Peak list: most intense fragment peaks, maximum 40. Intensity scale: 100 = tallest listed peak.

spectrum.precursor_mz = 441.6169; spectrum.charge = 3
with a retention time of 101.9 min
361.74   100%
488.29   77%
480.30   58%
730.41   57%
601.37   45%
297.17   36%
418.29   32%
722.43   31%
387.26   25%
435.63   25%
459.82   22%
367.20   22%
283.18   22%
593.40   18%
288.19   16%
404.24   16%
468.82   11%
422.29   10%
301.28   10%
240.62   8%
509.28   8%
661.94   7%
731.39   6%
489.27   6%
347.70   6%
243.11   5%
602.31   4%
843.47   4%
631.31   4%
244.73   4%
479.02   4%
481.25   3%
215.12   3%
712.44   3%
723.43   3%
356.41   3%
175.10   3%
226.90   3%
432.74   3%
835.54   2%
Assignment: (tmt)-HILEITVLR
Reliability: almost certain
Molecular formula: C58[13C]4H108N15[15N]O15; Theoretical neutral mass: 1321.8285 Da; Mass error: +0.3 ppm; Bonds covered: 8 of 8; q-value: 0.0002; Source protein: Kinesin-like protein KIF14 (KIF14, Q15058); Residues: 875-883; Taxon: Homo sapiens; Precursor neutral mass: 1321.829 Da; Order not fixed by the main ion series: none
Peaks accounted for:
* 175.10 = y1 +R
* 288.19 = y2 +L
* 387.26 = y3 +V
* 488.29 = y4 +T
* 244.73 = y4^2
* 601.37 = y5 +I
* 301.28 = y5^2
* 730.41 = y6 +E
* 843.47 = y7 +L
* 422.29 = y7^2
* 479.02 = y8^2 +I
* 367.20 = b1 +(tmt)-H
* 480.30 = b2 +I
* 240.62 = b2^2
* 593.40 = b3 +L
* 297.17 = b3^2
* 722.43 = b4 +E
* 361.74 = b4^2
* 835.54 = b5 +I
* 418.29 = b5^2
* 468.82 = b6^2 +T
* 712.44 = y6-H2O
* 459.82 = b6-H2O^2
* 509.28 = b7-H2O^2
* 435.63 = precursor-H2O^3
* 481.25 = b2 iso1
* 489.27 = y4 iso1
* 602.31 = y5 iso1
* 723.43 = b4 iso1
* 731.39 = y6 iso1

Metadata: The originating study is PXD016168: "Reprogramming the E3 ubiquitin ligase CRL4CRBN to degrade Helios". This sample is of Homo sapiens origin. The sample: run type: fraction series; strain: Jurkat; material: cells; health: T-cell acute lymphoblastic leukemia cell line; time: 4 hours; tmt channels: vehicle (DMSO) x3, ALV1 1 µM, ALV2 1 µM; fraction: 1. Protease for the digest: trypsin. Setup: Orbitrap Fusion Lumos, CID. The fragment scans are low resolution (about ±0.5 m/z).